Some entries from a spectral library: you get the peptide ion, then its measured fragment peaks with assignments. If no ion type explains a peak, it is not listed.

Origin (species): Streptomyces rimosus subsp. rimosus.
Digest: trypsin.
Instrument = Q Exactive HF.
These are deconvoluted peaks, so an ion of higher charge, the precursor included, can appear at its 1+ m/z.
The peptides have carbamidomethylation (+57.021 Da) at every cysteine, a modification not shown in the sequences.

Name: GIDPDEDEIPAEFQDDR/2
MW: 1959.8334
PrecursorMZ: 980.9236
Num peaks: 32
143.118 4 a2
171.113 3 b2
175.120 9 y1
185.093 2 DP-CO internal
213.088 6 DP internal
286.141 3 b3
290.147 6 y2
328.115 5 DPD internal
342.131 6 PDE internal
405.174 2 y3
457.158 13 DPDE internal
533.234 2 y4
586.201 11 PDEDE internal
627.263 2 b6
680.299 8 y5
699.281 5 PDEDEI internal
724.273 1 b7-H2O
809.345 3 y6
853.317 2 b8-H2O
871.332 5 b8
880.380 4 y7
959.431 1 y8-H2O
960.405 2 y8-NH3
977.435 100 y8
984.408 3 b9
1090.521 11 y9
1201.558 2 y10-H2O
1219.566 8 y10
1334.590 9 y11
1463.624 4 y12
1578.657 3 y13
1675.715 7 y14
Confidence in the match: confident

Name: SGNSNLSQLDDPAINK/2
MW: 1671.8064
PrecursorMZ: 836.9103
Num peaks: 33
129.103 13 y1-H2O
145.059 4 b2
147.113 10 y1
169.097 6 PA internal
202.082 12 NS internal
228.133 5 NL internal
244.130 6 y2-NH3
259.104 11 b3
261.156 46 y2
284.123 4 DPA internal
315.165 5 SNL internal
328.121 5 b4-H2O
346.136 7 b4
374.239 12 y3
396.223 5 PAIN internal
442.164 8 b5-H2O
443.151 16 b5-NH3
460.177 4 b5
542.331 100 y5
555.249 5 b6-H2O
556.237 14 b6-NH3
573.263 17 b6
643.269 5 b7-NH3
657.357 16 y6
660.294 4 b7
772.383 23 y7
885.467 25 y8
995.511 4 y9-H2O
996.500 9 y9-NH3
1013.531 9 y9
1100.560 69 y10
1213.637 15 y11
1327.681 6 y12
Confidence in the match: confident

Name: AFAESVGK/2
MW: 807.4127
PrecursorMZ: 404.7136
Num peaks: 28
60.045 7 immonium S
72.082 8 immonium V
84.045 5 immonium E-H2O
84.082 6 immonium K-NH3
102.056 7 immonium E
120.081 100 immonium F
129.103 8 y1-H2O
130.087 2 y1-NH3
147.113 6 y1
173.093 4 AE-CO internal
186.124 6 y2-H2O
187.108 1 y2-NH3
189.087 4 ES-CO internal
191.118 94 a2
199.072 2 ES-H2O internal
201.087 8 AE internal
204.135 31 y2
217.082 2 ES internal
219.113 28 b2
270.109 8 AES-H2O internal
288.120 10 AES internal
303.204 9 y3
390.235 19 y4
501.268 4 y5-H2O
519.279 14 y5
572.305 1 y6-H2O
590.317 65 y6
737.381 5 y7
Confidence in the match: confident

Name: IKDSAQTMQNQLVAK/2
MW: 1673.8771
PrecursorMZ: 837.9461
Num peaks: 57
129.103 100 y1-H2O
130.087 6 y1-NH3
147.113 13 y1
200.104 1 AQ internal
200.140 5 y2-H2O
218.151 27 y2
242.187 12 b2
243.110 5 QN internal
244.131 4 KD internal
256.095 3 DSA-H2O internal
274.105 2 DSA internal
317.220 14 y3
356.195 2 NQL internal
357.215 13 b3
371.171 2 QNQ internal
430.305 7 y4
444.247 3 b4
455.264 2 NQLV internal
484.255 2 QNQL internal
487.291 2 a5
497.271 2 b5-H2O
502.211 2 MQNQ internal
515.286 5 b5
541.339 2 y5-NH3
558.362 4 y5
559.273 2 b10^2+
643.343 8 b6
670.838 2 b12-H2O^2+
671.333 2 b12-NH3^2+
672.406 10 y6
679.846 3 b12^2+
726.381 2 b7-H2O
744.388 4 b7
772.403 2 y14-H2O^2+
783.435 3 y7-NH3
800.467 11 y7
857.415 2 b8-H2O
875.430 4 b8
931.505 16 y8
1003.497 4 b9
1015.527 2 y9-NH3
1032.555 27 y9
1143.591 8 y10-NH3
1160.612 20 y10
1227.580 7 b11-H2O
1228.562 2 b11-NH3
1231.647 11 y11
1245.592 22 b11
1318.683 15 y12
1341.657 2 b12-NH3
1358.682 5 b12
1415.691 6 y13-H2O
1433.708 40 y13
1457.743 4 b13
1544.783 5 y14-NH3
1561.805 20 y14
1674.892 44 parent
Confidence in the match: confident